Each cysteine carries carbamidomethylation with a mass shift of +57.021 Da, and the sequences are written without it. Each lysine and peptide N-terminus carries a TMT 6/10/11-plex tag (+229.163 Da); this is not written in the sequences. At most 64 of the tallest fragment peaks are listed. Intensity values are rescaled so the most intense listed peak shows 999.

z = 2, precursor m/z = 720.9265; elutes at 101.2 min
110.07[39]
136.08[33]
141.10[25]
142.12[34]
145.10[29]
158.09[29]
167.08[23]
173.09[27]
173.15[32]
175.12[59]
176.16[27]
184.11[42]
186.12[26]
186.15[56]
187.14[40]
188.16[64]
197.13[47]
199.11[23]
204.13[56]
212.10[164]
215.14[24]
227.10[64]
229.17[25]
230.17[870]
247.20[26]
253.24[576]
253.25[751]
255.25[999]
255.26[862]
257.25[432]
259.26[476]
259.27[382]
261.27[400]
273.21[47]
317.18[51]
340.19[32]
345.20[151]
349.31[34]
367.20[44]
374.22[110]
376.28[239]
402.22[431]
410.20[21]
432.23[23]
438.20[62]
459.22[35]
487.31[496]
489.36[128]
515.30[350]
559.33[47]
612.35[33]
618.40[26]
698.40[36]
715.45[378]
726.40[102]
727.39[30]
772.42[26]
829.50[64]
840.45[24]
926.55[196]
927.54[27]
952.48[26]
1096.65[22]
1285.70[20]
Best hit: DGIPNPEIK
Confidence in the match: confident
Modified residues: only the fixed ones
Formula: C59[13C]8H111N13[15N]2O19
Theoretical neutral mass: 1439.8390 Da
Intensity explained: 37%
Protein match: Furin (MGAL_10B030106, A0A8B6GB12)
Taxon: Mytilus galloprovincialis
Neutral mass: 1439.838 Da
Peak labels: 230.17 -> tag ion, 340.19 -> int(PEI), 345.20 -> b1, 374.22 -> a2, 376.28 -> y1, 402.22 -> b2, 438.20 -> int(PNPE), 487.31 -> a3, 489.36 -> y2, 515.30 -> b3, 612.35 -> b4, 618.40 -> y3, 715.45 -> y4, 726.40 -> b5, 829.50 -> y5, 926.55 -> y6, 952.48 -> b7, 1096.65 -> y8

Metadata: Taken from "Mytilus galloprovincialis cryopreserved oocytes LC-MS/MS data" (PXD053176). The material is from Mytilus galloprovincialis. Sample conditions: material: oocytes; multiplexed conditions: seawater control, DMSO 1.5 M, ethylene glycol 1.5 M, each cryoprotectant with flash freezing or monitored slow freezing; fraction: 3. The proteins had been digested by trypsin. The instrument in this experiment was LTQ Orbitrap Elite.